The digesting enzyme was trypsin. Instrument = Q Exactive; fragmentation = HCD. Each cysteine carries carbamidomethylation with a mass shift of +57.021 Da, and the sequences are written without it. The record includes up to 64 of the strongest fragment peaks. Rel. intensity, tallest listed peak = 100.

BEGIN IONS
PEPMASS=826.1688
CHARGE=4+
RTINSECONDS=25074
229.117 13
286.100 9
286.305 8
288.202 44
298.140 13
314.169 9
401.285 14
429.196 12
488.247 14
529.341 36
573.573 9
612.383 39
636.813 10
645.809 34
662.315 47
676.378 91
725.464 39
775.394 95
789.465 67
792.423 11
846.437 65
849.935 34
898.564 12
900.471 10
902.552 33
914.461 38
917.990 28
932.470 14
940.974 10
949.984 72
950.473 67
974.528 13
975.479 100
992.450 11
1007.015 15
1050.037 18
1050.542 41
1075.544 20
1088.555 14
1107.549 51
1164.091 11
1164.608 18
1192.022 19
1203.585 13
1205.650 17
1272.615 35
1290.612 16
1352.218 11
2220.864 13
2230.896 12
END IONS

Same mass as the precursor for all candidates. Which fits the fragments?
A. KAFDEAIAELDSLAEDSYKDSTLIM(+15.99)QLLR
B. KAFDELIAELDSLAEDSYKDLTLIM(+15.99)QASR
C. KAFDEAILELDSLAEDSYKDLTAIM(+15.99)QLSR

Which one? A, KAFDEAIAELDSLAEDSYKDSTLIM(+15.99)QLLR. The counts of b and y ions that match are 23 for A, 0 for B and 2 for C.

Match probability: 99%
Ion assignments: [(229.117, "internal-LD"), (288.202, "y(2)"), (314.169, "internal-EAI"), (401.285, "y(3)"), (429.196, "internal-DEAI"), (488.247, "b(9)^2"), (529.341, "y(4)"), (612.383, "y(5)-64"), (636.813, "b(12)-18^2"), (645.809, "b(12)^2"), (662.315, "b(6)"), (676.378, "y(5)"), (725.464, "y(6)-64"), (775.394, "b(7)"), (789.465, "y(6)"), (792.423, "y(13)^2"), (846.437, "b(8)"), (849.935, "y(14)^2"), (902.552, "y(7)"), (914.461, "y(15)^2"), (940.974, "y(16)-18^2"), (949.984, "y(16)^2"), (975.479, "b(9)"), (1050.037, "y(18)^2"), (1050.542, "y(18)^2+i"), (1075.544, "y(19)-64^2"), (1088.555, "b(10)"), (1107.549, "y(19)^2"), (1164.091, "y(20)^2"), (1192.022, "b(22)-17^2"), (1203.585, "b(11)"), (1205.650, "y(10)"), (1272.615, "b(12)-18"), (1290.612, "b(12)")]